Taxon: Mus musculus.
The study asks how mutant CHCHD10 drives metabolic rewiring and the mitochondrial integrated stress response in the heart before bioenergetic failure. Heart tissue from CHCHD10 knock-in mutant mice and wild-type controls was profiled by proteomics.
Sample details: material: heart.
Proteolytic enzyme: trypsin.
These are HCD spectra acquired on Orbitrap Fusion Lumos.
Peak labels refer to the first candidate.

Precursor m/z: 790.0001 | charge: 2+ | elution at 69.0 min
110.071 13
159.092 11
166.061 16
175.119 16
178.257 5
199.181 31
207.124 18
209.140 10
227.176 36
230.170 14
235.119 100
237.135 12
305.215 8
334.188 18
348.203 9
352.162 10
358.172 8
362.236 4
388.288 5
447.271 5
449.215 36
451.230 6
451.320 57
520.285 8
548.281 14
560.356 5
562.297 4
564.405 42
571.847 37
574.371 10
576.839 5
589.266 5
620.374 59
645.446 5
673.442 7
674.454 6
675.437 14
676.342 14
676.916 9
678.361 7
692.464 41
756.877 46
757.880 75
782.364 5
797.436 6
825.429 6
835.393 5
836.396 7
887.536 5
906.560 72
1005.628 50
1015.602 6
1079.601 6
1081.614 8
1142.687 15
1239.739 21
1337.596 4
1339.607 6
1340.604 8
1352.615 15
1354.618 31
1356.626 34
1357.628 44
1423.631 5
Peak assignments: 451.32 (y1+ +K[+304.2071]), 564.41 (y2+ +L), 692.46 (y3+ +Q), 906.56 (y5+ +DV), 1005.63 (y6+ +V), 1142.69 (y7+ +H), 571.85 (y7++), 1239.74 (y8+ +P), 620.37 (y8++), 676.92 (y9++ +L), 227.18 (b2+ +LI), 574.37 (b5+ +LPH), 673.44 (b6+ +V), 887.54 (b8+ +DV), 1015.60 (b9+ +Q), 674.45 (y3-H2O+), 675.44 (y3-NH3+), 199.18 (a2+), 645.45 (a6+), 207.12 (int. PH-CO), 209.14 (int. HV-CO), 235.12 (int. PH), 237.14 (int. HV), 334.19 (int. PHV), 348.20 (int. LPH), 352.16 (int. HVD), 447.27 (int. LPHV), 449.22 (int. PHVD), 451.23 (int. HVDV), 548.28 (int. PHVDV), 676.34 (int. PHVDVQ), 110.07 (H immonium), 305.22 (tag ion)
First choice: LILPHVDVQLK[+304.2071]
ID confidence: high
Mods: a TMTpro tag on K11; Molecular formula: C68[13C]7H128N16[15N]2O18; Monoisotopic mass: 1577.9830 Da; Share of listed intensity explained: 65%; Bond coverage: 8 of 10; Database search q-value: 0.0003; Source protein: Isocitrate dehydrogenase [NADP], mitochondrial (Idh2, P54071); Protein positions: 70-80